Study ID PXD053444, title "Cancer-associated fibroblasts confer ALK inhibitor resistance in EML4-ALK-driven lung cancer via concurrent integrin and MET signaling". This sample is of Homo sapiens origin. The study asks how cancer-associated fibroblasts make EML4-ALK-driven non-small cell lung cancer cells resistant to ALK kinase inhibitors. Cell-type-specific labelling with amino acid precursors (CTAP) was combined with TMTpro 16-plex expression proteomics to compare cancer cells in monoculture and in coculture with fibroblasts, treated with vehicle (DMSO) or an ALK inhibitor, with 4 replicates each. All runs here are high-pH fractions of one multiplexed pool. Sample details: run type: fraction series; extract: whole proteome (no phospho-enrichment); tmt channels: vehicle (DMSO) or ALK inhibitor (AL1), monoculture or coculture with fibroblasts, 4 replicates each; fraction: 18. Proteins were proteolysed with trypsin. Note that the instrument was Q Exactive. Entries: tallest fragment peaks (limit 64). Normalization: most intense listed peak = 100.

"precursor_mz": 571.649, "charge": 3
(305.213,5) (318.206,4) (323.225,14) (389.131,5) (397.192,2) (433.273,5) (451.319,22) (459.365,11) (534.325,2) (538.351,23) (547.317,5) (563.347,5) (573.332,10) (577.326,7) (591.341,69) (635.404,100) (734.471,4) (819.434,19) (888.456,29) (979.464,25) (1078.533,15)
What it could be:
  [+304.2071]-QGTPMC[+57.0215]VPSK[+304.2071], confident, 99%
Formula: C61[13C]14H127N15[15N]4O21S2; Monoisotopic mass: 1711.9246 Da; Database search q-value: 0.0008; Organism: Homo sapiens; Measured neutral mass: 1711.925 Da
Interpreted peaks:
mz,ion
305.213,intact tag
318.206,y3++
389.131,internal PMC[+57.0215]
433.273,b1+
451.319,y1+
538.351,y2+
563.347,a3+
573.332,b3-H2O+
591.341,b3+
635.404,y3+
734.471,y4+
819.434,b5+
979.464,b6+
1078.533,b7+